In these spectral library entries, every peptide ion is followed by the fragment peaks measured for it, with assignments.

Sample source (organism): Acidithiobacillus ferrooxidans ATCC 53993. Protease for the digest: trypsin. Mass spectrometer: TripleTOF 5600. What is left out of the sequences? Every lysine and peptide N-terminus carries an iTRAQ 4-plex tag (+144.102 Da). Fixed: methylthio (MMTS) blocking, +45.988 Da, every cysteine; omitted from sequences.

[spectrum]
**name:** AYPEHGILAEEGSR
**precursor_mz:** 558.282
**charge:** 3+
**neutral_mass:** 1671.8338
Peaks
[605.307,1000] = b4
[761.375,632] = y7
[742.366,424] = b5
[648.293,410] = y6
[931.490,396] = y9
[110.073,384] = immonium H
[379.217,364] = b2
[400.192,359] = b6 2+
[448.215,208] = y4
[145.114,180]
[577.249,166] = y5
[216.157,163]
[577.311,161] = a4
[319.176,158] = y3
[501.300,146]
[445.236,131]
[884.482,127]
[427.231,116]
[515.299,113]
[874.471,112] = y8
[486.315,98]
[245.133,96]
[302.159,95]
[431.235,88]
[364.160,80] = PEH internal
[291.211,79]
[714.370,79] = a5
[227.114,76]
[267.121,74]
[540.258,73]
[228.159,73]
[301.199,70]
[390.197,69]
[315.173,68]
[827.420,66]
[111.081,65]
[185.129,65] = LA internal
[491.283,64]
[175.113,61]
[266.135,61]
P(correct): 0.99

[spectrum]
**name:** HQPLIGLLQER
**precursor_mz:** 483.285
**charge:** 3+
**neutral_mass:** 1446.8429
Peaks
[410.226,1000] = b2
[715.404,754] = y6
[828.491,346] = y7
[545.302,298] = y4
[282.168,241] = b1
[620.359,218] = b4
[432.220,161] = y3
[175.120,121] = y1
[145.112,111]
[415.197,100] = y3-NH3
[592.371,98] = a4
[254.145,97] = b3 2+
[397.185,92]
[658.388,90] = y5
[284.197,90] = LIG internal
[592.363,87]
[410.230,83]
[462.258,82]
[398.170,76]
[507.283,74] = b3
[242.151,73] = LQ internal
[513.288,69]
[110.073,69] = immonium H
[473.244,67]
[158.093,67] = y1-NH3
[304.160,67] = y2
[698.372,62] = y6-NH3
[382.228,60] = a2
[143.120,60]
[101.073,58]
[317.162,56]
[179.070,55]
[380.159,52]
[291.214,52]
[790.472,52] = b6
[435.274,52]
[414.208,51] = y3-H2O
[821.455,50]
[586.331,49]
[528.274,48] = y4-NH3
P(correct): 0.99